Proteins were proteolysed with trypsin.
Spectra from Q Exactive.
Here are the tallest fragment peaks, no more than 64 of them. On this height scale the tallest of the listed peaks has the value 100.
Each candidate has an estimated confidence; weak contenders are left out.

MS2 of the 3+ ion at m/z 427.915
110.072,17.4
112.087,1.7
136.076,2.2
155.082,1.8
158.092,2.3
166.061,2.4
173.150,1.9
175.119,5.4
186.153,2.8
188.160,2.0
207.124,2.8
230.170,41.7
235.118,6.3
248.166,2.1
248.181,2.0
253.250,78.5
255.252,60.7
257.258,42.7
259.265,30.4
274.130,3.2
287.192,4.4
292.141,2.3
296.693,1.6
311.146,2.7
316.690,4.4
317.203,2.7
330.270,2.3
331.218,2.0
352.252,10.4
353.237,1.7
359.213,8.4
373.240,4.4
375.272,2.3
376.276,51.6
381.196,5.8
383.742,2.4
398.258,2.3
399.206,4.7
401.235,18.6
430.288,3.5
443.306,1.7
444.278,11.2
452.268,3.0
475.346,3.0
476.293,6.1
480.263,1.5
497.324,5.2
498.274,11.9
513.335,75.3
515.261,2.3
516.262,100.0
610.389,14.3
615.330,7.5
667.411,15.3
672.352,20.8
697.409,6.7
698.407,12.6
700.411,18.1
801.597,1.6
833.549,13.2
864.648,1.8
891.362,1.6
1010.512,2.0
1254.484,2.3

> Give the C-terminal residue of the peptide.
Lysine, i.e. K.

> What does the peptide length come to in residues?
The peptide is 8 residues long.

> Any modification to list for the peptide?
Yep: a TMT 6/10/11-plex tag on the N-terminus and a TMT 6/10/11-plex tag on K8.

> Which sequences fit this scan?
#1 [TMT6plex]-GNDVGPHK[TMT6plex] [almost certain, 99%]

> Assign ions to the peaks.
110.072: imm. H
155.082: int. GP
207.124: int. PH-CO
230.170: intact tag
235.118: int. PH
287.192: b1
292.141: int. GPH
373.240: a2
376.276: y1
383.742: y5++
401.235: b2
498.274: y7++
513.335: y2
516.262: b3
610.389: y3
615.330: b4
667.411: y4
672.352: b5

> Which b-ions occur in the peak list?
b1, b2, b3, b4 and b5.